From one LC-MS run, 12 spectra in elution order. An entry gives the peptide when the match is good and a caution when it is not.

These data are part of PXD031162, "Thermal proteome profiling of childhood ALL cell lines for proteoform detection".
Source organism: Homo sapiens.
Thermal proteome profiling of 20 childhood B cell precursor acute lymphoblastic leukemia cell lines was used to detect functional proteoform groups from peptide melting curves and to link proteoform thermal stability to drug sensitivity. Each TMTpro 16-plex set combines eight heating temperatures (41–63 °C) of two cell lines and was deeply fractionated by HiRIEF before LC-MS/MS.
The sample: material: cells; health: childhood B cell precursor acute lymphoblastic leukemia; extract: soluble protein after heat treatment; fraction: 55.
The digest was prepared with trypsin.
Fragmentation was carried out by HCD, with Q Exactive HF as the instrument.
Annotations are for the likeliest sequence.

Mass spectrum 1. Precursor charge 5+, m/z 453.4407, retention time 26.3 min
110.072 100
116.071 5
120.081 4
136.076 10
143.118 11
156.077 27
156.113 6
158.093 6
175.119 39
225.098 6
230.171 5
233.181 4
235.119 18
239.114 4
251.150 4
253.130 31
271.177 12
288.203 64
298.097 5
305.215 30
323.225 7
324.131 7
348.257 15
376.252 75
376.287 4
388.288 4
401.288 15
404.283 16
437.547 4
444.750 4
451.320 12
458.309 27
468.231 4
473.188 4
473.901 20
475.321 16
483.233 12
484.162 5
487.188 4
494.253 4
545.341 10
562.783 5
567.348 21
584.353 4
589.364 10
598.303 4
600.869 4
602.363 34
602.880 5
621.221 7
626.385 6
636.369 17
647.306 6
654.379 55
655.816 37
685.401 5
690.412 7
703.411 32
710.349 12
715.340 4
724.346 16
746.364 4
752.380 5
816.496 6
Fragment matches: 175.119 y_1 +R | 288.203 y_2 +L | 401.288 y_3 +L | 458.309 y_4 +G | 545.341 y_5 +S | 602.363 y_6 +G | 703.411 y_7 +T | 816.496 y_8 +I | 376.252 b_1 +(+304.21)-A | 475.321 b_2 +V | 589.364 b_3 +N | 690.412 b_4 +T | 494.253 b_6++ +HC(+57.02) | 562.783 b_7++ +H | 598.303 b_8++ +A | 655.816 b_9++ +D | 437.547 b_9+++ | 724.346 b_10++ +H | 483.233 b_10+++ | 158.093 y_1-NH3 | 271.177 y_2-NH3 | 584.353 y_6-H2O | 685.401 y_7-H2O | 710.349 y_13-NH3++ | 647.306 b_9-NH3++ | 715.340 b_10-H2O++ | 348.257 a_1 | 239.114 int TH | 251.150 int HI | 298.097 int HC(+57.02) | 324.131 int HAD | 484.162 int C(+57.02)HAD | 110.072 imm H | 305.215 whole tag
Peptide candidates: {"(+304.21)-AVNTHC(+57.02)HADHITGSGLLR": "secure"}
Modified residues: a TMTpro tag on the N-terminus and carbamidomethylation on C6 | Theoretical neutral mass: 2262.1612 Da | Bonds covered: 16 of 17 | Measured neutral mass: 2262.167 Da

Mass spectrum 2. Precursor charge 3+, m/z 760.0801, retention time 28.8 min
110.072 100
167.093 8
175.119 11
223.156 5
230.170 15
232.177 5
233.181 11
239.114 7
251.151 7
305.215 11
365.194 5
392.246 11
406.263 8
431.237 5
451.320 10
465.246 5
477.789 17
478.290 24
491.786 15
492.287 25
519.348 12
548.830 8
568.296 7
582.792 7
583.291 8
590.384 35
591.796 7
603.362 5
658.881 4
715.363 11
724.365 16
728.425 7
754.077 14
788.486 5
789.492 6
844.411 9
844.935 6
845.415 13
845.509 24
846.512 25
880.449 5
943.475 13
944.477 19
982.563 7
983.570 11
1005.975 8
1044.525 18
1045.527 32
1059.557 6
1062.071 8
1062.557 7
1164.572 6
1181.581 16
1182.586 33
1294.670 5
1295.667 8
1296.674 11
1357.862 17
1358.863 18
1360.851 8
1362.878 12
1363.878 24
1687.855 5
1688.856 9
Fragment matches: 175.119 y_1 +R | 431.237 y_3 +QQ | 568.296 y_4 +H | 715.363 y_5 +F | 844.411 y_6 +E | 943.475 y_7 +V | 1044.525 y_8 +T | 1181.581 y_9 +H | 1294.670 y_10 +L | 406.263 b_1 +(+304.21)-T | 519.348 b_2 +I | 590.384 b_3 +A | 788.486 b_5 +PT | 845.509 b_6 +G | 982.563 b_7 +H | 491.786 b_7++ | 110.072 imm H | 305.215 whole tag | 492.287 b_7++ iso1 | 789.492 b_5 iso1 | 845.415 y_6 iso1 | 846.512 b_6 iso1 | 944.477 y_7 iso1 | 983.570 b_7 iso1 | 1045.527 y_8 iso1 | 1182.586 y_9 iso1 | 1295.667 y_10 iso1 | 1296.674 y_10 iso2
Peptide candidates: {"(+304.21)-TIAPTGHLHTVEFHQQR with an M+2 precursor": "secure"}
Modified residues: a TMTpro tag on the N-terminus | Theoretical neutral mass: 2275.2146 Da | Bonds covered: 14 of 16 | Measured neutral mass: 2277.218 Da (M+2 peak)

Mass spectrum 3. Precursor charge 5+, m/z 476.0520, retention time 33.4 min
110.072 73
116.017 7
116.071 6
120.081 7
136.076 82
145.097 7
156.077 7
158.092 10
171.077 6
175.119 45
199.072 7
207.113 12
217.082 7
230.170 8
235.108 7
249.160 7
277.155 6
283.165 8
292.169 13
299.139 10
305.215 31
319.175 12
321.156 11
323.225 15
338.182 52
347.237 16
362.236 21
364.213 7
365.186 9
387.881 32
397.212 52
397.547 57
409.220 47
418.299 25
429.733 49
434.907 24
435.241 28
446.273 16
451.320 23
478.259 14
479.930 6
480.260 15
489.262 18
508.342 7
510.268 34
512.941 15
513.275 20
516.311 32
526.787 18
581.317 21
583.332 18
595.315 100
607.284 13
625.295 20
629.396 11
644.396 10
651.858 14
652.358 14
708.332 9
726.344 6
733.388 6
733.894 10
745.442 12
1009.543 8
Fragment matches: 175.119 y_1 +R | 338.182 y_2 +Y | 409.220 y_3 +A | 510.268 y_4 +T | 625.295 y_5 +D | 726.344 y_6 +T | 364.213 b_3++ +(+304.21)-RHE | 429.733 b_4++ +M | 478.259 b_5++ +P | 319.175 b_5+++ | 526.787 b_6++ +P | 595.315 b_7++ +H | 397.212 b_7+++ | 651.858 b_8++ +I | 434.907 b_8+++ | 733.388 b_9++ +Y | 489.262 b_9+++ | 512.941 b_10+++ +A | 158.092 y_1-NH3 | 321.156 y_2-NH3 | 607.284 y_5-H2O | 708.332 y_6-H2O | 199.072 int TD-H2O | 207.113 int YA-CO | 217.082 int TD | 235.108 int YA | 249.160 int IY-CO | 277.155 int IY | 110.072 imm H | 136.076 imm Y | 305.215 whole tag | 397.547 b_7+++ iso1 | 435.241 b_8+++ iso1 | 513.275 b_10+++ iso1 | 652.358 b_8++ iso1 | 733.894 b_9++ iso1
Peptide candidates: {"(+304.21)-RHEMPPHIYAITDTAYR with an M+1 precursor": "secure"}
Modified residues: a TMTpro tag on the N-terminus | Theoretical neutral mass: 2374.2177 Da | Bonds covered: 14 of 16 | Measured neutral mass: 2375.224 Da (M+1 peak)

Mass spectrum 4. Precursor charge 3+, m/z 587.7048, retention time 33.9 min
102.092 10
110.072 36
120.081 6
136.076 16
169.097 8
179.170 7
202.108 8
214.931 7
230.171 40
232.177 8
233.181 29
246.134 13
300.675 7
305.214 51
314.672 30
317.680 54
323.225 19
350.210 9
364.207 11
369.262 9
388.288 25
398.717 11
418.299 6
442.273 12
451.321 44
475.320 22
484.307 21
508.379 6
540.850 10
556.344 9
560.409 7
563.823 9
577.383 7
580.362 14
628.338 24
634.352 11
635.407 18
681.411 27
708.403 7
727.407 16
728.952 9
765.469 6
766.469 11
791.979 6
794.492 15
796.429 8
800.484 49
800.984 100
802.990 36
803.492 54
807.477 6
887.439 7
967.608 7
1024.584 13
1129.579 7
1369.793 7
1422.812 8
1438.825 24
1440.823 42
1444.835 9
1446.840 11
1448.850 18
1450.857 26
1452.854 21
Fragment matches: -
Peptide candidates: no peptide assigned
Measured neutral mass: 1760.093 Da

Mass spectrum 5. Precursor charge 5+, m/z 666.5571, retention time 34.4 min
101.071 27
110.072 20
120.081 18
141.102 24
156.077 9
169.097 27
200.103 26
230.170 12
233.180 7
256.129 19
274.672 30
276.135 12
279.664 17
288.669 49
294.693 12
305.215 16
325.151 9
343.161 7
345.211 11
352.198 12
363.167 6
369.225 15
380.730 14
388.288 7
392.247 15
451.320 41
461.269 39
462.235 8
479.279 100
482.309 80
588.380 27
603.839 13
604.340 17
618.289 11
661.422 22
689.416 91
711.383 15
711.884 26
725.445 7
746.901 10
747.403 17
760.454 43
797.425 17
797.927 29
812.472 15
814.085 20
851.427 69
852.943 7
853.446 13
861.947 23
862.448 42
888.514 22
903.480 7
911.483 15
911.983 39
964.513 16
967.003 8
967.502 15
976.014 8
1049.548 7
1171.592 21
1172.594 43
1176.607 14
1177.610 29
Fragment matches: 451.320 y_1 +K(+304.21) | 588.380 y_2 +H | 294.693 y_2++ | 725.445 y_3 +H | 812.472 y_4 +S | 603.839 y_8++ | 711.383 y_10++ +SQ | 746.901 y_11++ +A | 797.425 y_12++ +T | 861.947 y_13++ +E | 911.483 y_14++ +V | 1171.592 y_19++ | 392.247 b_1 +(+304.21)-S | 479.279 b_2 +S | 689.416 b_4 +PI | 760.454 b_5 +A | 888.514 b_6 +Q | 852.943 y_13-H2O++ | 967.003 y_15-NH3++ | 461.269 b_2-H2O | 661.422 a_4 | 141.102 int PA-CO | 169.097 int PA | 200.103 int AQ | 256.129 int PAS | 276.135 int FQ | 343.161 int PASS | 363.167 int SFQ | 462.235 int SFQV | 618.289 int PASSFQ | 101.071 imm Q | 110.072 imm H | 120.081 imm F | 305.215 whole tag | 604.340 y_8++ iso1 | 711.884 y_10++ iso1 | 747.403 y_11++ iso1 | 797.927 y_12++ iso1 | 853.446 y_13-H2O++ iso1 | 862.448 y_13++ iso1 | 911.983 y_14++ iso1 | 967.502 y_15-NH3++ iso1
Peptide candidates: {"(+304.21)-SSPIAQPASSFQVETASQGHSISHHK(+304.21) with an M+2 precursor": "secure"}
Modified residues: a TMTpro tag on the N-terminus and a TMTpro tag on K26 | Theoretical neutral mass: 3325.7300 Da | Bonds covered: 16 of 25 | Measured neutral mass: 3327.749 Da (M+2 peak)

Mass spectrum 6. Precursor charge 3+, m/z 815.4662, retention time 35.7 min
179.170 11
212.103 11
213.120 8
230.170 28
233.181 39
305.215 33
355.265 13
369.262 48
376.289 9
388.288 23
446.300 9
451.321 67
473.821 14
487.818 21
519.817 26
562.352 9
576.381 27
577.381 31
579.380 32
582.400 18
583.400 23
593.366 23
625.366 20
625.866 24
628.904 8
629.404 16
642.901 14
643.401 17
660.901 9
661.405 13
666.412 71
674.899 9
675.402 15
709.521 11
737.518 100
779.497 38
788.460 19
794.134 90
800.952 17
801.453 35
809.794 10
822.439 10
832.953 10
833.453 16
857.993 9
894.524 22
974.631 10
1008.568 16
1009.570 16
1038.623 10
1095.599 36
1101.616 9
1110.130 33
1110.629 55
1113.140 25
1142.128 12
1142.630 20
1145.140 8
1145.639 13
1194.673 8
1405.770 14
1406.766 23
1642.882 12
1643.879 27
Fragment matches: 451.321 y_1 +K(+304.21) | 579.380 y_2 +Q | 666.412 y_3 +S | 779.497 y_4 +L | 894.524 y_5 +D | 1008.568 y_6 +N | 1095.599 y_7 +S | 1194.673 y_8 +V | 1405.770 y_10 +PN | 737.518 b_1 +(+304.21)-K(+304.21) | 369.262 b_1++ | 446.300 b_3++ +PG | 1038.623 b_4 +M(+15.99) | 519.817 b_4++ | 625.366 b_6++ +PN | 674.899 b_7++ +V | 832.953 b_10++ +SND | 562.352 y_2-NH3 | 1642.882 y_13-CH4SO | 974.631 b_4-CH4SO | 709.521 a_1 | 305.215 whole tag | 625.866 b_6++ iso1 | 675.402 b_7++ iso1 | 833.453 b_10++ iso1 | 1009.570 y_6 iso1 | 1406.766 y_10 iso1 | 1643.879 y_13-CH4SO iso1
Peptide candidates: {"(+304.21)-K(+304.21)PGM(+15.99)PNVSNDLSQK(+304.21) with an M+1 precursor": "probable"}
Modified residues: a TMTpro tag on the N-terminus, a TMTpro tag on K1, oxidation on M4 and a TMTpro tag on K14 | Theoretical neutral mass: 2442.3722 Da | Bonds covered: 11 of 13 | Measured neutral mass: 2443.377 Da (M+1 peak)

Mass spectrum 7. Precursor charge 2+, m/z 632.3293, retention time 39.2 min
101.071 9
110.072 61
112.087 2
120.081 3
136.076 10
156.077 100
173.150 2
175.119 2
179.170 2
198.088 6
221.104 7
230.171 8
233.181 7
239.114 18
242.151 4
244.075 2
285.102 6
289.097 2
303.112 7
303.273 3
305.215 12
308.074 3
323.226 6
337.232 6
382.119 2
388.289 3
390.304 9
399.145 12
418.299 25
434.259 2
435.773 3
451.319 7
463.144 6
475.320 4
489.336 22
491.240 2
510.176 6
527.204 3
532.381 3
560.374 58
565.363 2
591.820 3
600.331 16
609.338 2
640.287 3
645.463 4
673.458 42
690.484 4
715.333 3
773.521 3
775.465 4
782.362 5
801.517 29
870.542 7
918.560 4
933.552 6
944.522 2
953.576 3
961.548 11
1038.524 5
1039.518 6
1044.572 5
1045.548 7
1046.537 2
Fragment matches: 156.077 y_1 +H | 303.112 y_2 +M(+15.99) | 463.144 y_3 +C(+57.02) | 418.299 b_1 +(+304.21)-I | 489.336 b_2 +A | 560.374 b_3 +A | 673.458 b_4 +L | 801.517 b_5 +Q | 961.548 b_6 +C(+57.02) | 239.114 y_2-CH4SO | 285.102 y_2-H2O | 399.145 y_3-CH4SO | 527.204 y_4-CH4SO | 640.287 y_5-CH4SO | 782.362 y_7-CH4SO | 944.522 b_6-NH3 | 390.304 a_1 | 532.381 a_3 | 645.463 a_4 | 773.521 a_5 | 933.552 a_6 | 600.331 precursor-CH4SO++ | 242.151 int LQ | 289.097 int QC(+57.02) | 308.074 int C(+57.02)M(+15.99) | 101.071 imm Q | 110.072 imm H | 305.215 whole tag
Peptide candidates: {"(+304.21)-IAALQC(+57.02)M(+15.99)H": "secure"}
Modified residues: a TMTpro tag on the N-terminus, carbamidomethylation on C6 and oxidation on M7 | Theoretical neutral mass: 1262.6436 Da | Bonds covered: 7 of 7 | Measured neutral mass: 1262.644 Da

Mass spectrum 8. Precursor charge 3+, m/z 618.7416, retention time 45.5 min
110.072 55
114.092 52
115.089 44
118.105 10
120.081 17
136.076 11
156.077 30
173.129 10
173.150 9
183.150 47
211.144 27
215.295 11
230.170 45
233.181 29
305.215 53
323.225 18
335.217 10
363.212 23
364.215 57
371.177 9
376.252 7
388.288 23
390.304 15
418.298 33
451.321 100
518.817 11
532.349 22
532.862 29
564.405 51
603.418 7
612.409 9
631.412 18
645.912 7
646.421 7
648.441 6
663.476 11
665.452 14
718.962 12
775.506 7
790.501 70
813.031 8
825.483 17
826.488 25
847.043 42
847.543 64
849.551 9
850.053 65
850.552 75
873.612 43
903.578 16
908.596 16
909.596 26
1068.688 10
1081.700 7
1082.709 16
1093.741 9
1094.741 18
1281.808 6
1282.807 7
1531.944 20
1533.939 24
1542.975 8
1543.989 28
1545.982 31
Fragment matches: 451.321 y_1 +K(+304.21) | 564.405 y_2 +L | 790.501 y_4 +PE | 418.298 b_1 +(+304.21)-I | 631.412 b_3 +NV | 390.304 a_1 | 603.418 a_3 | 612.409 precursor-H2O+++ | 646.421 int NVK(+304.21) | 305.215 whole tag
Peptide candidates: {"(+304.21)-INVK(+304.21)PELK(+304.21) with an M+1 precursor": "secure"}
Modified residues: a TMTpro tag on the N-terminus, a TMTpro tag on K4 and a TMTpro tag on K8 | Theoretical neutral mass: 1852.1968 Da | Bonds covered: 5 of 7 | Measured neutral mass: 1853.203 Da (M+1 peak)

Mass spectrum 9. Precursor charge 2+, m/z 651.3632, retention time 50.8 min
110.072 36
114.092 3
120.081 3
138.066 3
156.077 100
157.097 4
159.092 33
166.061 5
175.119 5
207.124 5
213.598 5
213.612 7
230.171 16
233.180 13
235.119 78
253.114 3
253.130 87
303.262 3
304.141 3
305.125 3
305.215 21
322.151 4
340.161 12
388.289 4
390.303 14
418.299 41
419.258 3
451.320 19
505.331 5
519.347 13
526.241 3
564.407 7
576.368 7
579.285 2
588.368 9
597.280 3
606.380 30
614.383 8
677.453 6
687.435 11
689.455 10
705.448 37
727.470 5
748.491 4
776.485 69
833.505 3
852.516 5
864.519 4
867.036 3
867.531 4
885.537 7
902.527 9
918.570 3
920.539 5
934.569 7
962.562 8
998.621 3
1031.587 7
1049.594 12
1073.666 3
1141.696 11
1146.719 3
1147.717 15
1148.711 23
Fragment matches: 156.077 y_1 +H | 253.130 y_2 +P | 340.161 y_3 +S | 526.241 y_4 +W | 597.280 y_5 +A | 418.299 b_1 +(+304.21)-I | 519.347 b_2 +T | 606.380 b_3 +S | 705.448 b_4 +V | 776.485 b_5 +A | 962.562 b_6 +W | 1049.594 b_7 +S | 138.066 y_1-H2O | 235.119 y_2-H2O | 322.151 y_3-H2O | 588.368 b_3-H2O | 687.435 b_4-H2O | 1031.587 b_7-H2O | 390.303 a_1 | 677.453 a_4 | 748.491 a_5 | 934.569 a_6 | 110.072 imm H | 159.092 imm W | 305.215 whole tag
Peptide candidates: {"(+304.21)-ITSVAWSPH": "secure"}
Modified residues: a TMTpro tag on the N-terminus | Theoretical neutral mass: 1300.7100 Da | Bonds covered: 8 of 8 | Measured neutral mass: 1300.712 Da

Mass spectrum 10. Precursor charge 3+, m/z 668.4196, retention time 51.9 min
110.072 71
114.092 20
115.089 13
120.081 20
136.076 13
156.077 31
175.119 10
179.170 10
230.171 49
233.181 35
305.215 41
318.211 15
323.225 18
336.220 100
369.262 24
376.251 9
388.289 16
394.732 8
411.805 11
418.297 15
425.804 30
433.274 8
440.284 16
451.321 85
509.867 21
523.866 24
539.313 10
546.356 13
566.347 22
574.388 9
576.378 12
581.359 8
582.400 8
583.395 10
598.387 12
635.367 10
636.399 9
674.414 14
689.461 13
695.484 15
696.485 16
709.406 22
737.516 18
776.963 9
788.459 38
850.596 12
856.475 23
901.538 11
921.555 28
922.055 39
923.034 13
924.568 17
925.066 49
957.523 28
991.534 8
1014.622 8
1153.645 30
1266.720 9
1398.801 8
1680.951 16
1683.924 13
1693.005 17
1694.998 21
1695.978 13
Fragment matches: 451.321 y_1 +K(+304.21) | 566.347 y_2 +D | 709.406 y_3 +E(+14.02) | 856.475 y_4 +F | 957.523 y_5 +T | 1153.645 y_7 +PV | 1266.720 y_8 +L | 737.516 b_1 +(+304.21)-K(+304.21) | 369.262 b_1++ | 850.596 b_2 +L | 425.804 b_2++ | 523.866 b_4++ +PV | 574.388 b_5++ +T | 776.963 b_8++ +FE(+14.02)D | 120.081 imm F | 305.215 whole tag
Peptide candidates: {"(+304.21)-K(+304.21)LPVTFE(+14.02)DK(+304.21)": "probable"}
Modified residues: a TMTpro tag on the N-terminus, a TMTpro tag on K1, methylation on E7 and a TMTpro tag on K9 | Theoretical neutral mass: 2002.2284 Da | Bonds covered: 7 of 8 | Measured neutral mass: 2002.237 Da

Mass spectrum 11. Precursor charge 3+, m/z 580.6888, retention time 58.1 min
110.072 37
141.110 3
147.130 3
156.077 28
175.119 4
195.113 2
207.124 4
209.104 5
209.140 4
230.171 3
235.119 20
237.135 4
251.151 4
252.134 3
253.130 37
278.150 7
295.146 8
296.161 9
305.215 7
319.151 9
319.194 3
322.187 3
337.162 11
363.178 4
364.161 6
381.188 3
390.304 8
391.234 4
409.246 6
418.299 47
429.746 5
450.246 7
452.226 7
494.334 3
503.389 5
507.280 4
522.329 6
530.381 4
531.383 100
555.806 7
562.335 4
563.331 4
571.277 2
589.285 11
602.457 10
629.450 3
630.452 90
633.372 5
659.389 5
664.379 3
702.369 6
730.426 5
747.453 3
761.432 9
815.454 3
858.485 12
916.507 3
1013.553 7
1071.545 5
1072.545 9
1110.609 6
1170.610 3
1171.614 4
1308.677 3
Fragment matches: 156.077 y_1 +H | 253.130 y_2 +P | 381.188 y_3 +Q | 452.226 y_4 +A | 589.285 y_5 +H | 295.146 y_5++ | 702.369 y_6 +L | 815.454 y_7 +L | 916.507 y_8 +T | 1013.553 y_9 +P | 507.280 y_9++ | 1110.609 y_10 +P | 555.806 y_10++ | 418.299 b_1 +(+304.21)-L | 531.383 b_2 +L | 630.452 b_3 +V | 235.119 y_2-H2O | 363.178 y_3-H2O | 364.161 y_3-NH3 | 450.246 y_8-NH3++ | 390.304 a_1 | 503.389 a_2 | 602.457 a_3 | 195.113 int PP | 209.104 int HA | 251.151 int LH | 278.150 int PPT-H2O | 296.161 int PPT | 322.187 int LHA | 337.162 int HAQ | 409.246 int PPTL | 522.329 int PPTLL | 562.335 int PTLLH | 633.372 int PTLLHA | 659.389 int PPTLLH | 110.072 imm H | 305.215 whole tag
Peptide candidates: {"(+304.21)-LLVPPTLLHAQPH": "secure"}
Modified residues: a TMTpro tag on the N-terminus | Theoretical neutral mass: 1739.0419 Da | Bonds covered: 12 of 12 | Measured neutral mass: 1739.045 Da

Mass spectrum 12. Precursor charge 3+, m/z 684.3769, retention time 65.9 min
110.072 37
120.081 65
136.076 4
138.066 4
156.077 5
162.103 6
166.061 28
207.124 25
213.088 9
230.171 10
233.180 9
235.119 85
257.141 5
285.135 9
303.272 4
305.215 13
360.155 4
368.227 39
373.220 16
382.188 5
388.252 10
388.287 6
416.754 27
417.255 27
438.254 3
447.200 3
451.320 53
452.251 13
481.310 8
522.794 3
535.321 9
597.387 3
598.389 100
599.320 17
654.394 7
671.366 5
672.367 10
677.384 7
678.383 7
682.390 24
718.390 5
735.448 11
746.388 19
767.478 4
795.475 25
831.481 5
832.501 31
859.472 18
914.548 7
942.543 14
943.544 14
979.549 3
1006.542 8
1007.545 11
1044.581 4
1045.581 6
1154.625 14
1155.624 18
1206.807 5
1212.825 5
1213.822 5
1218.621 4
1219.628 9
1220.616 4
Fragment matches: 451.320 y_1 +K(+304.21) | 598.389 y_2 +F | 735.448 y_3 +H | 368.227 y_3++ | 832.501 y_4 +P | 416.754 y_4++ | 1044.581 y_6 +PD | 522.794 y_6++ | 452.251 b_1 +(+304.21)-M(+15.99) | 599.320 b_2 +F | 746.388 b_3 +F | 859.472 b_4 +L | 1006.542 b_5 +F | 1218.621 b_7 +PD | 535.321 b_2-CH4SO | 682.390 b_3-CH4SO | 795.475 b_4-CH4SO | 942.543 b_5-CH4SO | 1154.625 b_7-CH4SO | 718.390 a_3 | 831.481 a_4 | 207.124 int PH-CO | 213.088 int PD | 235.119 int PH | 257.141 int HF-CO | 285.135 int HF | 360.155 int FPD | 382.188 int PHF | 447.200 int PDPH | 110.072 imm H | 120.081 imm F | 305.215 whole tag | 417.255 y_4++ iso1 | 943.544 b_5-CH4SO iso1 | 1007.545 b_5 iso1 | 1045.581 y_6 iso1 | 1155.624 b_7-CH4SO iso1 | 1219.628 b_7 iso1
Peptide candidates: {"(+304.21)-M(+15.99)FFLFPDPHFK(+304.21) with an M+1 precursor": "secure"}
Modified residues: a TMTpro tag on the N-terminus, oxidation on M1 and a TMTpro tag on K11 | Theoretical neutral mass: 2049.1043 Da | Bonds covered: 9 of 10 | Measured neutral mass: 2050.109 Da (M+1 peak)